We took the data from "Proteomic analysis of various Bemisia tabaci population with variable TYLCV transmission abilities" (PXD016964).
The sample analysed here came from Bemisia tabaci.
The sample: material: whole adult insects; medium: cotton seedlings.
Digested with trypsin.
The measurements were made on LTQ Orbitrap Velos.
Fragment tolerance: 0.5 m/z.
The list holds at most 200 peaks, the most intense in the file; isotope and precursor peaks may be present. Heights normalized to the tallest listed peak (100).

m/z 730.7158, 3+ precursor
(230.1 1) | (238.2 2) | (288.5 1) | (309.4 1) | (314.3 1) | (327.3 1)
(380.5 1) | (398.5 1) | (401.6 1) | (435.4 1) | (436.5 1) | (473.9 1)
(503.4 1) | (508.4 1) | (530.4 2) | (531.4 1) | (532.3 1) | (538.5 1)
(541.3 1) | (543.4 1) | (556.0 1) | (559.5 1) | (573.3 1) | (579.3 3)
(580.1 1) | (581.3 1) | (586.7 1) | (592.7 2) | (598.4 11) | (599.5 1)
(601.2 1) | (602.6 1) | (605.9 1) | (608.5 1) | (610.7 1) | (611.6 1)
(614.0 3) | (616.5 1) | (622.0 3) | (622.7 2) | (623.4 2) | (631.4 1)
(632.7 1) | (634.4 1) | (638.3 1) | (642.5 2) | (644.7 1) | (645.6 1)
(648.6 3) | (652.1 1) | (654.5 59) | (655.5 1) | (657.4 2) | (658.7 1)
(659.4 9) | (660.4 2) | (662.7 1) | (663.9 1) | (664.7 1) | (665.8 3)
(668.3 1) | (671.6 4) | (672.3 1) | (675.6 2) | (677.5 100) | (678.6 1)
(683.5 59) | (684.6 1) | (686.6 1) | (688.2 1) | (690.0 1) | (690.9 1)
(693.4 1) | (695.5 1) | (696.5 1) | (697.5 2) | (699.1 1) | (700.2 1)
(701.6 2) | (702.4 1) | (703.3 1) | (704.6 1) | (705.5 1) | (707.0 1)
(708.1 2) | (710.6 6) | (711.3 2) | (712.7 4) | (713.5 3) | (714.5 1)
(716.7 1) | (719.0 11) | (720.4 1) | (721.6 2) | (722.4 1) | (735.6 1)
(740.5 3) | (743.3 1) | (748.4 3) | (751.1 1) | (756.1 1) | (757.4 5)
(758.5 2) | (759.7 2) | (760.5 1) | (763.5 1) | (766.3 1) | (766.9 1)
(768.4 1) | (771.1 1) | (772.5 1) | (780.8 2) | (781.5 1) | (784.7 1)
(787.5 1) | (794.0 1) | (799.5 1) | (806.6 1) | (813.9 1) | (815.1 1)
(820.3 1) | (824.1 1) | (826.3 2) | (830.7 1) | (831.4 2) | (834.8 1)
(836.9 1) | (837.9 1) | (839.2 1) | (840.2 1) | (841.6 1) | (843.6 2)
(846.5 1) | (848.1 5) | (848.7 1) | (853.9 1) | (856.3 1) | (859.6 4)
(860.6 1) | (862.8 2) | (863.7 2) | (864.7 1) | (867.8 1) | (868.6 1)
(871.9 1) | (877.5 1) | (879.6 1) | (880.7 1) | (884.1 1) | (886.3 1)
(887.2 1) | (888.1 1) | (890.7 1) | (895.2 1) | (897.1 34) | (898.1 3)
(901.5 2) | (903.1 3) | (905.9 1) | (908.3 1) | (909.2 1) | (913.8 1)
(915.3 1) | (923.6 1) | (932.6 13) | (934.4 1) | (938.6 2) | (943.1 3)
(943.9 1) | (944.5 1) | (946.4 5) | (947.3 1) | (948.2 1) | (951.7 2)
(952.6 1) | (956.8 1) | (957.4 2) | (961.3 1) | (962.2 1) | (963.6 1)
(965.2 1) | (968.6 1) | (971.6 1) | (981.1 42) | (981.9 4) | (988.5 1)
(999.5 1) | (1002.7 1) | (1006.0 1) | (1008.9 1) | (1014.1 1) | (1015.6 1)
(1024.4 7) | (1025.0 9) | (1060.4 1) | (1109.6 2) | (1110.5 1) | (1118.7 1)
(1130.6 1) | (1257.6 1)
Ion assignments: 659.4 = y5+; 859.6 = y7+ +TV; 946.4 = y8+ +S; 897.1 = y15++; 598.4 = y15+++; 932.6 = y16++ +A; 981.1 = y17++ +P; 654.5 = y17+++; 1025.0 = y18++ +S; 683.5 = y18+++; 711.3 = b8+; 642.5 = y5-NH3+; 677.5 = y18-H2O+++; 614.0 = b12-H2O++; 708.1 = b14-H2O++; 757.4 = b15-H2O++; 943.1 = b18-H2O++; 660.4 = y5+ M+1; 860.6 = y7+ M+1; 947.3 = y8+ M+1
Match: AASPAPTDEKLYSTVEELLR (99%)
PTMs: none
Elemental formula: C96H156N24O34
Bond coverage: 8 of 19
Taxon: Bemisia tabaci
Order taken from the database: P6-D8, E9-Y12, T14-V15, E16-R20